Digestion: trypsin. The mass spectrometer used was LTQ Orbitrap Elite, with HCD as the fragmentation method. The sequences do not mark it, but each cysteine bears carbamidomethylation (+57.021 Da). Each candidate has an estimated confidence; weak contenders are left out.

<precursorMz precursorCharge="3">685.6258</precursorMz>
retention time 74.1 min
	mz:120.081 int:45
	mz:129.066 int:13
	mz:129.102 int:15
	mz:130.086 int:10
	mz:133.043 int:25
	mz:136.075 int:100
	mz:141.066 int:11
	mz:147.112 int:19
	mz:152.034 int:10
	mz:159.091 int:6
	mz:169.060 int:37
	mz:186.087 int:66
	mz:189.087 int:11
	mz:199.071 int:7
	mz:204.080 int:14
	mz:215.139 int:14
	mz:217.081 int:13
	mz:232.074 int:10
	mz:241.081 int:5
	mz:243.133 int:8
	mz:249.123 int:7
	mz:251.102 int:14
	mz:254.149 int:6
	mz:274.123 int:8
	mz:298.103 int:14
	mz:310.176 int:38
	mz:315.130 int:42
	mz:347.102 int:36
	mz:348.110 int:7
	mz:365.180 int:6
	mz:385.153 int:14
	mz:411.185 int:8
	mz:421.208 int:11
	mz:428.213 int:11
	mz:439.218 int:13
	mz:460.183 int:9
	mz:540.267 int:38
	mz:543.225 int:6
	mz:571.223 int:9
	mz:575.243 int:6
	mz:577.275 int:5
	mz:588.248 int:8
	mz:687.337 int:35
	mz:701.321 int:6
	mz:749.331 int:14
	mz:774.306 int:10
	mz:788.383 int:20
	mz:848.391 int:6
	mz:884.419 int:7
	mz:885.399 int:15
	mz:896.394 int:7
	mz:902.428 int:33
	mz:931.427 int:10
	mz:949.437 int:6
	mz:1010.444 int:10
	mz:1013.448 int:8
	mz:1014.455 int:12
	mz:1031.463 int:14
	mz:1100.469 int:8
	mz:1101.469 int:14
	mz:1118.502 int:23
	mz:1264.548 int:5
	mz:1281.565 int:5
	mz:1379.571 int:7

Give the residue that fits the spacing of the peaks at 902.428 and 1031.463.
The spacing comes out at 129.035. That corresponds to glutamate (E), residue mass 129.043.

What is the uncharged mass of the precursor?
2053.856 Da, the result of (m/z minus 1.00728) times 3.

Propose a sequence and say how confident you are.
1. GQELCADYSENTFTEYK (99%)

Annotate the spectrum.
147.112  y1
310.176  y2
439.218  y3
540.267  y4
687.337  y5
788.383  y6
902.428  y7
1031.463  y8
1118.502  y9
1281.565  y10
186.087  b2
315.130  b3
428.213  b4
588.248  b5
774.306  b7
129.102  y1-H2O
130.086  y1-NH3
421.208  y3-H2O
884.419  y7-H2O
885.399  y7-NH3
1013.448  y8-H2O
1101.469  y9-NH3
1264.548  y10-NH3
1379.571  y11-NH3
169.060  b2-NH3
298.103  b3-NH3
411.185  b4-NH3
571.223  b5-NH3
189.087  SE-CO internal
199.071  SE-H2O internal
204.080  CA-CO internal
215.139  EL-CO internal
217.081  SE internal
232.074  CA internal
243.133  EL internal
249.123  TF internal
251.102  YS internal
274.123  LC internal
347.102  CAD internal
460.183  LCAD internal
120.081  imm F
133.043  imm C(cam)
136.075  imm Y

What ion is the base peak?
m/z 136.075 represents imm Y, namely the immonium ion of tyrosine.

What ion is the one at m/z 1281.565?
m/z 1281.565 is identified as y10, representing the last 10 residues (YSENTFTEYK), charge 1+.